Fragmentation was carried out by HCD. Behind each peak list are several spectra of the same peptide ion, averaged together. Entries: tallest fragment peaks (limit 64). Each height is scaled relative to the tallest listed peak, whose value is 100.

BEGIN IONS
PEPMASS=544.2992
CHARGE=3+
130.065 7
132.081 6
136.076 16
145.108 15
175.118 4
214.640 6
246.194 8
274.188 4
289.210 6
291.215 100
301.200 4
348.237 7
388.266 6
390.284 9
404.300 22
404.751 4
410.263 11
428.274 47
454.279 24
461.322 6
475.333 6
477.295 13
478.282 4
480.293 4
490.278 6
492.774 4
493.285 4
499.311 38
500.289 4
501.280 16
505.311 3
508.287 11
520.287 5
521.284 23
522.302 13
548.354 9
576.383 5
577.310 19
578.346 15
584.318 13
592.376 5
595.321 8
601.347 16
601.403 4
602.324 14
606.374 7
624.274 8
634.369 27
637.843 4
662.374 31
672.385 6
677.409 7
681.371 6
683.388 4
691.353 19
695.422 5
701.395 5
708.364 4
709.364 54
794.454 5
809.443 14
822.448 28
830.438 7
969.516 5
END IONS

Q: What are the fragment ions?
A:
  291.215 y1 +K[+144.1021]
  428.274 y2 +H
  214.640 y2^2
  499.311 y3 +A
  662.374 y4 +Y
  809.443 y5 +F
  508.287 b3 +[+144.1021]-YSL
  595.321 b4 +S
  709.364 b5 +N
  822.448 b6 +I
  969.516 b7 +F
  274.188 y1-17
  410.263 y2-18
  490.278 b3-18
  577.310 b4-18
  691.353 b5-18
  480.293 a3
  681.371 a5
  794.454 a6
  136.076 Y immonium
  145.108 whole tag

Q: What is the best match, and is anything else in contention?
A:
#1 [+144.1021]-YSLSNIFYAHK[+144.1021] (0.99)